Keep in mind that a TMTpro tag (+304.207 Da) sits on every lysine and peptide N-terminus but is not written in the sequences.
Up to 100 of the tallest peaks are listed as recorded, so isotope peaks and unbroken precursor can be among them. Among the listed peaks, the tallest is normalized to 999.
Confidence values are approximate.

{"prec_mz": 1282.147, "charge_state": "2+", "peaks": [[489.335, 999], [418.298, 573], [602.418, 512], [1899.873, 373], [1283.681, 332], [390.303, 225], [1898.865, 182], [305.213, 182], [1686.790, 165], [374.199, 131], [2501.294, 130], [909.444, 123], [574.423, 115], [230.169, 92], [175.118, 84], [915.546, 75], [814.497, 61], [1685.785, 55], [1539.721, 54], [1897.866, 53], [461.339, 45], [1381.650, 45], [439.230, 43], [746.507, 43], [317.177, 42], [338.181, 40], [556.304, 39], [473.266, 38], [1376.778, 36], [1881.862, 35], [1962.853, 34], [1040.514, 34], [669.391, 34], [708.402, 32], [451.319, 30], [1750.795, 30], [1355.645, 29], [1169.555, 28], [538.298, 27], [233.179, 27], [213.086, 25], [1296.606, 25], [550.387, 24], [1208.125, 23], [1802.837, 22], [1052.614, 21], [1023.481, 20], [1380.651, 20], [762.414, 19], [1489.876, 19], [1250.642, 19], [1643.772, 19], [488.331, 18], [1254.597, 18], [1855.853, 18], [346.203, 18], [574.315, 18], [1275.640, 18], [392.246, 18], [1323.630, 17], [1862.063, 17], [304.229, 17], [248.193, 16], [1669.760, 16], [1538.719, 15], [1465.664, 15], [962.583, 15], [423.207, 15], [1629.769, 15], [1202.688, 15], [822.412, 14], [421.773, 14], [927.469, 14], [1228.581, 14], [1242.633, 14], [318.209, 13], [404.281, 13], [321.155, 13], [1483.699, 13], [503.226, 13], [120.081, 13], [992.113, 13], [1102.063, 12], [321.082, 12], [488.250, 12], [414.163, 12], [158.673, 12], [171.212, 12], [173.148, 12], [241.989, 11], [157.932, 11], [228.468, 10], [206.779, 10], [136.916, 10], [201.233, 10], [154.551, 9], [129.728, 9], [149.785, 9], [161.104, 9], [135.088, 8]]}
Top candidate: IAIPDFGTGAM[+15.9949]ENW[+31.9898]GLVTYR (90%)
Formula: C109[13C]7H176N26[15N]2O35S; Theoretical neutral mass: 2562.2749 Da; Share of listed intensity explained: 55%; Species: Mus musculus; Measured neutral mass: 2562.279 Da; Stretches of unproven order: P4-D5, F6-M11, N13-W14, G15-L16
Fragment ions: 489.335 b2 | 418.298 b1 | 602.418 b3 | 390.303 a1 | 305.213 whole tag | 909.444 y7-NH3 | 574.423 a3 | 175.118 y1 | 814.497 b5 | 1685.785 y15-CH4SO | 1897.866 y17-CH4SO | 461.339 a2 | 439.230 y3 | 338.181 y2 | 1040.514 y8 | 708.402 y6 | 1169.555 y9 | 538.298 y4 | 213.086 internal PD | 1023.481 y8-NH3 | 1380.651 y12-CH4SO | 1323.630 y11-CH4SO | 1538.719 y14-CH4SO | 321.155 y2-NH3 | 503.226 internal NW[+31.9898]GL | 120.081 immonium F | 488.250 internal W[+31.9898]GLV

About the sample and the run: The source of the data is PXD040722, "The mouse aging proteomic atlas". Material from Mus musculus was analysed. Tissue pulverised in liquid nitrogen; whole-tissue lysate in Laemmli buffer or low-soluble fraction after SDS/water washes; S-Trap trypsin digestion, TMT16plex labelling, high-pH RP fractionation; nano-LC C18 on Orbitrap Fusion Lumos, positive DDA. Recorded for this sample: strain: C57BL/6J; genotype: wild type; mixed in run: ages 6, 15, 24 and 30 months. Protein cleavage by trypsin. The data come from Orbitrap Fusion Lumos.